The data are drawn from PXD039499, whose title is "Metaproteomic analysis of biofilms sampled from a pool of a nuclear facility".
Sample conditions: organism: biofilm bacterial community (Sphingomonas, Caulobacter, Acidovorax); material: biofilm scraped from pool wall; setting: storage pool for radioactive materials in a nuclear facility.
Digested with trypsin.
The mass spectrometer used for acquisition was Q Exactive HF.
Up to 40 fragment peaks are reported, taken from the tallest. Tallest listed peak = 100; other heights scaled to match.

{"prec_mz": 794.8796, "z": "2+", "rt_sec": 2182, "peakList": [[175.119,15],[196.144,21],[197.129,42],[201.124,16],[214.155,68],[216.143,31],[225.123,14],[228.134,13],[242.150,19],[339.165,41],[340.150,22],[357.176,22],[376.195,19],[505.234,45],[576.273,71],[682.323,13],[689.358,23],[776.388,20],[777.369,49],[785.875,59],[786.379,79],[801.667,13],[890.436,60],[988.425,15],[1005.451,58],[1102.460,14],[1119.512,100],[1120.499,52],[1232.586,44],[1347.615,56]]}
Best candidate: QLDLNDNSLAENSR
ID confidence: near certain, 99%
Competing matches: nothing close
Formula: C63H105N21O27 | Calculated mass: 1587.7489 Da | Explained intensity: 79% | Bond coverage: 11 of 13 | Observed mass: 1587.745 Da | Residues the ladder does not order: Q1-L2, N12-S13
Labelled peaks:
175.119,y1
201.124,internal-SL
214.155,a2
225.123,b2-NH3
228.134,internal-LN
242.150,b2
339.165,b3-H2O
340.150,b3-NH3
357.176,b3
376.195,y3
505.234,y4
576.273,y5
689.358,y6
776.388,y7
785.875,parent-H2O 2+
786.379,parent-H2O 2+ 13C
890.436,y8
988.425,y9-NH3
1005.451,y9
1119.512,y10
1232.586,y11
1347.615,y12